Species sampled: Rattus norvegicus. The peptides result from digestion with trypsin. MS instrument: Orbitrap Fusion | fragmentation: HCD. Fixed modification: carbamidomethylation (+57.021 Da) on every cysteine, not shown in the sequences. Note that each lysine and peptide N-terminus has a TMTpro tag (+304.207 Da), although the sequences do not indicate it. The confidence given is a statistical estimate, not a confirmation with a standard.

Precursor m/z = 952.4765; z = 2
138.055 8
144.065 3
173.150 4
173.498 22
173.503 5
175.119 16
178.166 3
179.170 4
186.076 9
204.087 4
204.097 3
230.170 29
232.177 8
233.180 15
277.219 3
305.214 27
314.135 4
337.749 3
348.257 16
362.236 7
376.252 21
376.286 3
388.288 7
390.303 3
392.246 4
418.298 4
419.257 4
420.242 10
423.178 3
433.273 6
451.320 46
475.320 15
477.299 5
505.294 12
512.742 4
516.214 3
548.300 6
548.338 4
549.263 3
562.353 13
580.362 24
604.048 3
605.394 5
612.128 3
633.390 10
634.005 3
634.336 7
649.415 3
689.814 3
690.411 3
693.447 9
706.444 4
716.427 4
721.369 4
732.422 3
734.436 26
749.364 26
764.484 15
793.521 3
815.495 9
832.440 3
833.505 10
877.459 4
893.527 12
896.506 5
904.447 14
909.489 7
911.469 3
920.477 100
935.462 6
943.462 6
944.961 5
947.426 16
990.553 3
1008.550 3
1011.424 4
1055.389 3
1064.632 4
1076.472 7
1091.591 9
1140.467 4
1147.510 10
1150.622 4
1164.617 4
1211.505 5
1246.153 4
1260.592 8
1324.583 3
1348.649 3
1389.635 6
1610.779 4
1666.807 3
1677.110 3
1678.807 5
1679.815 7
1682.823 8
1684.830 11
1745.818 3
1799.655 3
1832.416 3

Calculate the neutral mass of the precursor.
1902.938 Da, i.e. (m/z − 1.00728) × 2.

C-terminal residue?
K = lysine.

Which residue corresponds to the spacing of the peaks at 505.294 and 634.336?
The step is 129.042; glutamate (E) has residue mass 129.043 and matches it.

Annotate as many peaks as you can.
451.32 -> y1+, 580.36 -> y2+, 693.45 -> y3+, 764.48 -> y4+, 893.53 -> y5+, 1008.55 -> y6+, 376.25 -> b1+, 505.29 -> b2+, 634.34 -> b3+, 749.36 -> b4+, 1011.42 -> b6+, 1140.47 -> b7+, 1211.51 -> b8+, 1324.58 -> b9+, 562.35 -> y2-H2O+, 1091.59 -> y7-CH4SO+, 947.43 -> b6-CH4SO+, 1076.47 -> b7-CH4SO+, 1147.51 -> b8-CH4SO+, 1260.59 -> b9-CH4SO+, 1389.64 -> b10-CH4SO+, 348.26 -> a1+, 477.30 -> a2+, 721.37 -> a4+, 920.48 -> precursor-CH4SO++, 943.46 -> precursor-H2O++, 305.21 -> whole tag

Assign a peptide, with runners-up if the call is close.
AEEDM(+15.99)DEALEK - firm, 99%

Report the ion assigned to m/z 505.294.
m/z 505.294 is labelled b2+, which refers to the first 2 residues (AE), charge 1+.